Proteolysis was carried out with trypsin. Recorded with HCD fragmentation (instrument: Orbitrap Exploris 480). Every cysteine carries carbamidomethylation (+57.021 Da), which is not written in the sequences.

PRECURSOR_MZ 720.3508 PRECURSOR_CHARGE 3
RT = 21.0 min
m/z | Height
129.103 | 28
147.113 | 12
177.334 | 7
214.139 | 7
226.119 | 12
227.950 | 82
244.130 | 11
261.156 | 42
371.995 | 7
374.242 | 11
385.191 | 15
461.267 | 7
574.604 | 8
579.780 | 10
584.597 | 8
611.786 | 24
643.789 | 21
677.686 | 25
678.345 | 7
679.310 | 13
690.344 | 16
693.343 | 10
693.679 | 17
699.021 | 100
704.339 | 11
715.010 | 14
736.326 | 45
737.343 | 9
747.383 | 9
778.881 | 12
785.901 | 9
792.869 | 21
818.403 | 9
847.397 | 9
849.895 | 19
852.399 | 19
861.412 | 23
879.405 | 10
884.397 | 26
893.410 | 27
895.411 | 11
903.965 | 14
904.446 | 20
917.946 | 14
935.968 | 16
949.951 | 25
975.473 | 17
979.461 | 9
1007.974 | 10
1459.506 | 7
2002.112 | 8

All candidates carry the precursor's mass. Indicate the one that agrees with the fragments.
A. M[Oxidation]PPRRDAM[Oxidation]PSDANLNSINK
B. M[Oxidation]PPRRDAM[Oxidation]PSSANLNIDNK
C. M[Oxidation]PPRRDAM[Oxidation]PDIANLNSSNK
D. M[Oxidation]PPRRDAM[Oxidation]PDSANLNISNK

A; M[Oxidation]PPRRDAM[Oxidation]PSDANLNSINK. Totals of matched b and y ions: 12 for A, 5 for B, 4 for C and 10 for D.

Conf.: 99%
Peaks accounted for: y1-H2O+ at 129.10 | y1+ at 147.11 | y2-NH3+ at 244.13 | y2+ at 261.16 | y3+ at 374.24 | b6++ at 385.19 | y4+ at 461.27 | b11++ at 643.79 | b12++ at 679.31 | precursor-CH4SO+++ at 699.02 | b13++ at 736.33 | b14++ at 792.87 | b15++ at 849.90 | b16-H2O++ at 884.40 | b16++ at 893.41 | b17++ at 949.95